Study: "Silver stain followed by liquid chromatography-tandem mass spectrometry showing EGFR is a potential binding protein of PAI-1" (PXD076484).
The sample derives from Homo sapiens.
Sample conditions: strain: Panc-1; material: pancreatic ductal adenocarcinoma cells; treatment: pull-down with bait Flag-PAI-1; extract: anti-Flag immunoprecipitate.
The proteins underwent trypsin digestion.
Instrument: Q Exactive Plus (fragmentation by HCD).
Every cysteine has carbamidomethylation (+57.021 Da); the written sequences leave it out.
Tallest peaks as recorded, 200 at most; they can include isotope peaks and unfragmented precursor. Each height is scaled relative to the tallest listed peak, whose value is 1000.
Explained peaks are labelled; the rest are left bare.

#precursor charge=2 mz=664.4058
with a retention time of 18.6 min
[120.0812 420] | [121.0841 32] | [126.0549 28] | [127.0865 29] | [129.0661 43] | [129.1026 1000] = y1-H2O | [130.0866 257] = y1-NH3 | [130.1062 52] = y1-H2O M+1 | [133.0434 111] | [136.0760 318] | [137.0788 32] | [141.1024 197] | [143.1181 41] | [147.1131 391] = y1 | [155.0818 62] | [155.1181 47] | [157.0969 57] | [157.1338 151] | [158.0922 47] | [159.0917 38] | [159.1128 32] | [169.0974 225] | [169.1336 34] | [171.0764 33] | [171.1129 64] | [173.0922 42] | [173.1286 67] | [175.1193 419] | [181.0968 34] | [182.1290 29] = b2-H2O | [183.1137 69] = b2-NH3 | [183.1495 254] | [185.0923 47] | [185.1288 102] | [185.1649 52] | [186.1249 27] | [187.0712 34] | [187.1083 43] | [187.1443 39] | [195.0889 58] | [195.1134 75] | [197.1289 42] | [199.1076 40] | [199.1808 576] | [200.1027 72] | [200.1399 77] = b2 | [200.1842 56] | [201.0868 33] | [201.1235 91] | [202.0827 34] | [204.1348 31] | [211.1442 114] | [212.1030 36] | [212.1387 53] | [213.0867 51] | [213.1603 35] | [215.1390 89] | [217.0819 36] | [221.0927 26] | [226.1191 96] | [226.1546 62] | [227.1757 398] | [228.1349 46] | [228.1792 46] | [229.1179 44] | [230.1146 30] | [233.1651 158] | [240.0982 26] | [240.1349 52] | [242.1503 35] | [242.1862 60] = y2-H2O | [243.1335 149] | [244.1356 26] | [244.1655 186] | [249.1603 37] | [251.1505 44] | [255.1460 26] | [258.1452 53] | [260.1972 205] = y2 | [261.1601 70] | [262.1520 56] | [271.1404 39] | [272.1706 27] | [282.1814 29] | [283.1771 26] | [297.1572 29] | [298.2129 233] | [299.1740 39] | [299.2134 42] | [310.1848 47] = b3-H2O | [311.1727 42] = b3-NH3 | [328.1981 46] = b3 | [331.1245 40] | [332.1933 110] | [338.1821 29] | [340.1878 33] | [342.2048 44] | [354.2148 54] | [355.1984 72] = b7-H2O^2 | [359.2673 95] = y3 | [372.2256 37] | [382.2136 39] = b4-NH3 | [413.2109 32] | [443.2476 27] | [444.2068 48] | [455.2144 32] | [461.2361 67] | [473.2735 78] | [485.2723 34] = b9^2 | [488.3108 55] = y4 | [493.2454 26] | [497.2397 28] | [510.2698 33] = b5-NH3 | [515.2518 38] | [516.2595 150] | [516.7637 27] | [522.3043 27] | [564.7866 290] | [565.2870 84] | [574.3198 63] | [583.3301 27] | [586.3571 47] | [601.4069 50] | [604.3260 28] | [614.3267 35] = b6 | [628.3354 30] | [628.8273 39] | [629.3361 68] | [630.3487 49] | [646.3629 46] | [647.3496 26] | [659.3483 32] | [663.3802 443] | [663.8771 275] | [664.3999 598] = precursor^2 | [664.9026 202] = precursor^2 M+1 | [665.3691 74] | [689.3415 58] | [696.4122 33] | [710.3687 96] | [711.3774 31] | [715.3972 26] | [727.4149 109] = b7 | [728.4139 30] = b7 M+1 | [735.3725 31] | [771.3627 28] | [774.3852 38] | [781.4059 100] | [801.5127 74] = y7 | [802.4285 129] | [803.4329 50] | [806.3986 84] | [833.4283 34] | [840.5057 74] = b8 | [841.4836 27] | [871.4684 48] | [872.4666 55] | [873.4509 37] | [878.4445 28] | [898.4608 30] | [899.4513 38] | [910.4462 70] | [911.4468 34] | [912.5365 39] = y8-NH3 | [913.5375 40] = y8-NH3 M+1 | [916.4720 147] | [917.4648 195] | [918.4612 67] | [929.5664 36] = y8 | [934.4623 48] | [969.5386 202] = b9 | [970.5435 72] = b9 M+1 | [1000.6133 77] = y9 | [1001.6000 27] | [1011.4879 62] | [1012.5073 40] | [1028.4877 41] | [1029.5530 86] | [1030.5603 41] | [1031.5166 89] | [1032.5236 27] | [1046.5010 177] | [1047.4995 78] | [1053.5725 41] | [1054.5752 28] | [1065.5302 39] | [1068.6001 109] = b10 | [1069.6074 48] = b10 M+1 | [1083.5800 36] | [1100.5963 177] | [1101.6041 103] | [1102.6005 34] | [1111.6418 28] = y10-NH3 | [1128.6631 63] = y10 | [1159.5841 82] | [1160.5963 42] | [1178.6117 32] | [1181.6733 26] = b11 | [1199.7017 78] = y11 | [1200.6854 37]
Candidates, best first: {"KAQAQSILEVLK": "90%"}
Theoretical neutral mass: 1326.7871 Da | Precursor error: +7.5 ppm | Explained intensity: 27% | Precursor neutral mass: 1326.797 Da